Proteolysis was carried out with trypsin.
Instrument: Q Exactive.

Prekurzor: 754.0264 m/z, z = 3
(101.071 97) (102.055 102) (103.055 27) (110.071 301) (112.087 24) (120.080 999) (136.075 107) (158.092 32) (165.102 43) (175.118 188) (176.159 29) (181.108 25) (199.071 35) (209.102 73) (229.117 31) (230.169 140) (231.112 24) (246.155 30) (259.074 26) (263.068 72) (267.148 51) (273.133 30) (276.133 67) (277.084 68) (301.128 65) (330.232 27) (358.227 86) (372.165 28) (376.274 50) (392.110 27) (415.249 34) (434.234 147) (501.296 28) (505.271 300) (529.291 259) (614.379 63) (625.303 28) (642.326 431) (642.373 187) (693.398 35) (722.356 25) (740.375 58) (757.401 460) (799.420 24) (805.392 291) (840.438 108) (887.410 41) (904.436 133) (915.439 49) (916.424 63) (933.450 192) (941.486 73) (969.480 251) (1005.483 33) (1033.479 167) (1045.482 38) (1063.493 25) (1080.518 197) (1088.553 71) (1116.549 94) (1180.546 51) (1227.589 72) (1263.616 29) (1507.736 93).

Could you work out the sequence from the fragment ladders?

In neutral form, the 3+ precursor at m/z 754.0264 has a mass of 2259.057 Da.

Take water plus a proton (19.018) as the start and read the y series from the C-terminus:
y1 175.118: +156.100 = R
y2 246.155: +71.037 = A
y4 434.234: +188.079 = a gap that may be G + M, or S + T (this step gives no order)
y5 505.271: +71.037 = A
y6 642.326: +137.055 = H
y7 805.392: +163.066 = Y
y8 933.450: +128.058 = Q
y9 1080.518: +147.068 = F
y10 1227.589: +147.071 = F
Whole peptide (MH+) minus the last y ion: 1032.48 = a gap (residues unknown)

b ladder, read from the N-terminal end, beginning with a proton (1.007):
b1 358.227: +357.220 = Q with the terminal +229.16
b2 415.249: +57.022 = G
b3 529.291: +114.042 = N
b4 642.373: +113.082 = L/I
b5 757.401: +115.028 = D
b6 904.436: +147.035 = M(+15.99)
b7 1033.479: +129.043 = E
b8 1180.546: +147.067 = F

Putting the steps together: (tmt)-QGNLDM(ox)EFFQYHA(188.079 Da)AR. This is not a full sequence. Mass does not tell L from I, so L stands for either.

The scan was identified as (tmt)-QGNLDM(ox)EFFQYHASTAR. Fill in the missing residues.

- ST: calculated 188.080, observed 188.079
The whole peptide comes to 2259.058 Da, against 2259.057 measured.

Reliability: high, 99%
Marked peaks:
mz,ion
120.080,Imm-F
757.401,b5
642.326,y6
110.071,Imm-H
505.271,y5
805.392,y7
529.291,b3
969.480,b7-64
1080.518,y9
933.450,y8
175.118,y1
642.373,b4
1033.479,b7
434.234,y4
230.169,intact tag
904.436,b6
840.438,b6-64
136.075,Imm-Y
102.055,Imm-E
101.071,Imm-Q
1116.549,b8-64
358.227,b1
209.102,int. HA
1227.589,y10
263.068,int. DM(ox)
277.084,int. M(ox)E
276.133,int. FQ
301.128,int. YH
614.379,a4
916.424,y8-17
740.375,b5-17
1180.546,b8
915.439,y8-18
165.102,y3-18^2
887.410,b6-17
415.249,b2
1005.483,a7
158.092,y1-17
229.117,int. LD
246.155,y2
273.133,int. YH-28
1263.616,b9-64
501.296,a3
625.303,y6-17
372.165,int. YHA
392.110,int. DM(ox)E
330.232,a1
259.074,int. M(ox)E-18
181.108,int. HA-28
1063.493,y9-17
112.087,Imm-R-17